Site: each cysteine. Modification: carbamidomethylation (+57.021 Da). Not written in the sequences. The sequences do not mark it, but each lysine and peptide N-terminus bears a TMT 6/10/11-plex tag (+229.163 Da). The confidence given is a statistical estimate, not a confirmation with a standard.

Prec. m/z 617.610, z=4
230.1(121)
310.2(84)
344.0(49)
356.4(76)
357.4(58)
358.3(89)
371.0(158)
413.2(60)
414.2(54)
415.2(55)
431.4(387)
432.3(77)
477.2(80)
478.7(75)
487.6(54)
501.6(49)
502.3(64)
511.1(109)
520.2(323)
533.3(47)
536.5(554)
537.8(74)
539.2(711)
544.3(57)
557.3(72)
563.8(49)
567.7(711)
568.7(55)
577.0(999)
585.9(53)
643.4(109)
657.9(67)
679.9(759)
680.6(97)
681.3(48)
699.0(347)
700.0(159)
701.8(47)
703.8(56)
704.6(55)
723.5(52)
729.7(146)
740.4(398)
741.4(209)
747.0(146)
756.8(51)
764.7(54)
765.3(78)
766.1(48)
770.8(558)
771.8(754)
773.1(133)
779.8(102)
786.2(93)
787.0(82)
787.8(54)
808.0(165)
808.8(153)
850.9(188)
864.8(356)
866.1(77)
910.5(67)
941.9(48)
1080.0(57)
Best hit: QKIQDKEGIPPDQQR - 99%
Share of listed intensity explained: 57%
Bond coverage: 7 of 14
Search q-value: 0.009
Observed mass: 2466.411 Da
Residues the ladder does not order: K2-D5, K6-E7, P11-D12, Q13-R15
Annotated peaks: b1 358.3 | y6^2 371.0 | y3 431.4 | y3 M+1 432.3 | y9^2 or b7^3 520.2 | b5^2 536.5 | b8^3 539.2 | b9^3 577.0 | y5 643.4 | b12^3 679.9 | y10^2 699.0 | y6-NH3 723.5 | y6 740.4 | y6 M+1 741.4 | b7-H2O^2 770.8 | b7^2 779.8 | b8^2 808.0 | b9^2 864.8 | y8 910.5

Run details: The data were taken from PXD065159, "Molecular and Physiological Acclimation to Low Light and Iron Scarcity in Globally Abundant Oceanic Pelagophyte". This one is from Pelagomonas calceolata. Cell pellets lysed, proteins reduced, alkylated, trypsin digested, C18 desalted, TMT10plex labelled with pooled reference channels, five sets fractionated by high-pH C18 and analysed on an LTQ Orbitrap Velos. Conditions of this sample: strain: CCMP1756; material: cells; medium: Aquil synthetic seawater; mixed conditions: iron replete, deplete and resupply at high and low light, day and night, plus pooled reference; fraction: 10. The digesting enzyme was trypsin. Instrument: LTQ Orbitrap Velos (fragmentation by CID). Low-resolution MS/MS; allow 0.5 m/z on fragment masses.